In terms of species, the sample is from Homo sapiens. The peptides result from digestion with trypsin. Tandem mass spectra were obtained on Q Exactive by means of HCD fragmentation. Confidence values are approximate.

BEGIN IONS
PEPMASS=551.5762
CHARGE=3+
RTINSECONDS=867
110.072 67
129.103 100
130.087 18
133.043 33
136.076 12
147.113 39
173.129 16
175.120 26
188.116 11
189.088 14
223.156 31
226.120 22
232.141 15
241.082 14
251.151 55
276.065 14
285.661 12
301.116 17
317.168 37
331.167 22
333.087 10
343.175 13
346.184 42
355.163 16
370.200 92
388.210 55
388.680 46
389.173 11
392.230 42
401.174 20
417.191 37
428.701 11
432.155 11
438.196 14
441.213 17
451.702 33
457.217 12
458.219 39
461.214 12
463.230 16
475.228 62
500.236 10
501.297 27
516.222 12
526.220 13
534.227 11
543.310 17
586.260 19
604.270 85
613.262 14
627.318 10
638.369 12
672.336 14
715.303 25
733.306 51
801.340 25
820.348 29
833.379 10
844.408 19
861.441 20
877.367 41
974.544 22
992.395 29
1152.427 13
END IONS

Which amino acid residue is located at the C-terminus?
Arginine, symbol R.

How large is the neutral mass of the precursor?
In daltons, 1651.707, from (m/z − 1.00728) × 3.

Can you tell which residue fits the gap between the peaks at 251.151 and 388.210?
A residue mass of 137.059, that of histidine (H), matches the observed gap of 137.059.

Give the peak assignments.
| m/z | ion |
|---|---|
| 175.120 | y(1) +R |
| 232.141 | y(2) +G |
| 346.184 | y(3) +N |
| 475.228 | y(4) +E |
| 604.270 | y(5) +E |
| 820.348 | y(7) +SE |
| 877.367 | y(8) +G |
| 992.395 | y(9) +D |
| 1152.427 | y(10) +C[+57.0215] |
| 251.151 | b(2) +HI |
| 388.210 | b(3) +H |
| 501.297 | b(4) +I |
| 331.167 | b(5)++ +C[+57.0215] |
| 388.680 | b(6)++ +D |
| 833.379 | b(7) +G |
| 417.191 | b(7)++ |
| 457.217 | y(4)-H2O |
| 586.260 | y(5)-H2O |
| 715.303 | y(6)-H2O |
| 370.200 | b(3)-H2O |
| 451.702 | b(8)-H2O++ |
| 516.222 | b(9)-H2O++ |
| 223.156 | a(2) |
| 276.065 | internal-C[+57.0215]D |
| 301.116 | internal-ENG |
| 333.087 | internal-C[+57.0215]DG |
| 110.072 | imm H |
| 133.043 | imm C(cam) |

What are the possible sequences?
HIHIC[+57.0215]DGSEEENGR (99%)

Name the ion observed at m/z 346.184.
The signal at m/z 346.184 corresponds to y(3), namely the last 3 residues (NGR), charge 1+.

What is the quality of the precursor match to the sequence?
The theoretical value, m/z 551.5742, yields a relative error of +3.6 ppm.

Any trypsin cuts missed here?
Missed sites: 0.